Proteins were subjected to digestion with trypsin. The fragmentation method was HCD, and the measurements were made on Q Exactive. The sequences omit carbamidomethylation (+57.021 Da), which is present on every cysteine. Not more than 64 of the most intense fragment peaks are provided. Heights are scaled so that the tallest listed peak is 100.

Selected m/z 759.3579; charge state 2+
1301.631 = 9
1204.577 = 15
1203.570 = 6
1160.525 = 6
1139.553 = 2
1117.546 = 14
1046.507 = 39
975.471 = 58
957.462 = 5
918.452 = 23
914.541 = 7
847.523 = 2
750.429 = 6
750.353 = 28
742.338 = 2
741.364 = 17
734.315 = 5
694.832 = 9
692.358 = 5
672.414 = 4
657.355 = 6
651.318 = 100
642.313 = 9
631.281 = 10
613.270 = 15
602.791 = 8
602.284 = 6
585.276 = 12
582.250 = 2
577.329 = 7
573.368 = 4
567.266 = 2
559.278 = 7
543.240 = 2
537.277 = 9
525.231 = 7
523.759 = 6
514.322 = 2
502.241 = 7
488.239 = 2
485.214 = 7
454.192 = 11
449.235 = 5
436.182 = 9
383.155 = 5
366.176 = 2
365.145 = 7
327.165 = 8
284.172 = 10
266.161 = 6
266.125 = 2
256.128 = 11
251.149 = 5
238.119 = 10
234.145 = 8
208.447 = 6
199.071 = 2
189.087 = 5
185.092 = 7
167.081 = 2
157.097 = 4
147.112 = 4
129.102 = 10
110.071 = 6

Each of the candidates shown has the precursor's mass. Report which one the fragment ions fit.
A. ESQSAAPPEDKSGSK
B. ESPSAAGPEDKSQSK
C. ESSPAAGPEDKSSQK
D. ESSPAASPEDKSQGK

B, namely ESPSAAGPEDKSQSK.

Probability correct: 99%
Labelled peaks:
- y13^2, 651.318
- y9, 975.471
- y10, 1046.507
- prec-18^2, 750.353
- y8, 918.452
- y12, 1204.577
- y11, 1117.546
- b5-18, 454.192
- internal-PSA, 256.128
- y1-18, 129.102
- internal-PSA-18, 238.119
- y14^2, 694.832
- y13, 1301.631
- y13-18^2, 642.313
- y12^2, 602.791
- y2, 234.145
- internal-PSAA, 327.165
- internal-SP, 185.092
- y5, 577.329
- b6-18, 525.231
- y11^2, 559.278
- y10^2, 523.759
- b4-18, 383.155
- y6, 692.358
- y9-18, 957.462
- a2, 189.087
- y4, 449.235
- internal-SP-28, 157.097
- y1, 147.112
- internal-SP-18, 167.081
- y9^2, 488.239
- b2-18, 199.071
- b6, 543.240
- b7-18, 582.250